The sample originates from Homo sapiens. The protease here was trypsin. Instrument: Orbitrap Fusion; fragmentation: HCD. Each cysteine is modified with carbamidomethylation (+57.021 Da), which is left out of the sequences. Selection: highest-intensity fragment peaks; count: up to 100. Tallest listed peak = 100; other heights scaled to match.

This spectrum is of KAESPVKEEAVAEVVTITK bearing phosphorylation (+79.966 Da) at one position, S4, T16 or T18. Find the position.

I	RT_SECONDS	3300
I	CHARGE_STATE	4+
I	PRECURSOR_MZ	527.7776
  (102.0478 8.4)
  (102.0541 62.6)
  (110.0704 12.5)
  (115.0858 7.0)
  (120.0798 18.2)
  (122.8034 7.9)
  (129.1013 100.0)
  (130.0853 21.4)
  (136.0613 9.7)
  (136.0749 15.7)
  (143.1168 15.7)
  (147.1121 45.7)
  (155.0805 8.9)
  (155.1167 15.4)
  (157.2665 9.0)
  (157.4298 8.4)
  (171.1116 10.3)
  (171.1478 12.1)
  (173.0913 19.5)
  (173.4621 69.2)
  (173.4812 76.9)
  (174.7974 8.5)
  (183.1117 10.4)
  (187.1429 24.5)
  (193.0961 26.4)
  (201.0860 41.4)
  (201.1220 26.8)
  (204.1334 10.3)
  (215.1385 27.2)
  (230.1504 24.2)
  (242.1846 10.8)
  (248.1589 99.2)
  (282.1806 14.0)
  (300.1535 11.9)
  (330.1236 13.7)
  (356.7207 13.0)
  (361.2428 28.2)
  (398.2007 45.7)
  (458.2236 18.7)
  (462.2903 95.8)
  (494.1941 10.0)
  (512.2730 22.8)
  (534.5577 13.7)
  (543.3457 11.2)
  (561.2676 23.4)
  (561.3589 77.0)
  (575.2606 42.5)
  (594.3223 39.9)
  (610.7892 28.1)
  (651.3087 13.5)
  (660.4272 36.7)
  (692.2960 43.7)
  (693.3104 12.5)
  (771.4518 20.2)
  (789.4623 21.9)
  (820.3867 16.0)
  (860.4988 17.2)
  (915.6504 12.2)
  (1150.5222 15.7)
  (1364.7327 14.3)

y(4) at 462.2903, y(5) at 561.3589 and b(6) at 692.2960 can be explained by S4 but not by T16. The observation of y(2) at 248.1589, y(4) at 462.2903 and y(5) at 561.3589 is consistent with S4 and inconsistent with T18. The site is S4, and the peptide is written KAES[Phospho]PVKEEAVAEVVTITK.

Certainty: 99%
Peak labels:
mz,ion
102.0541,E immonium
129.1013,y(1)-H2O
130.0853,y(1)-NH3
143.1168,int. AV-CO
147.1121,y(1)
171.1116,int. AV
173.0913,int. AE-CO
183.1117,b(2)-NH3
187.1429,int. TI-CO
201.0860,int. AE
201.1220,int. VT
215.1385,int. TI
230.1504,y(2)-H2O
248.1589,y(2)
300.1535,int. EAV
361.2428,y(3)
398.2007,b(4)-H3PO4
458.2236,int. KEEA
462.2903,y(4)
543.3457,y(5)-H2O
561.3589,y(5)
575.2606,b(10)²⁺
594.3223,b(6)-H3PO4
651.3087,b(12)-H2O²⁺
660.4272,y(6)
692.2960,b(6)
771.4518,y(7)-H2O
789.4623,y(7)
820.3867,b(7)
860.4988,y(8)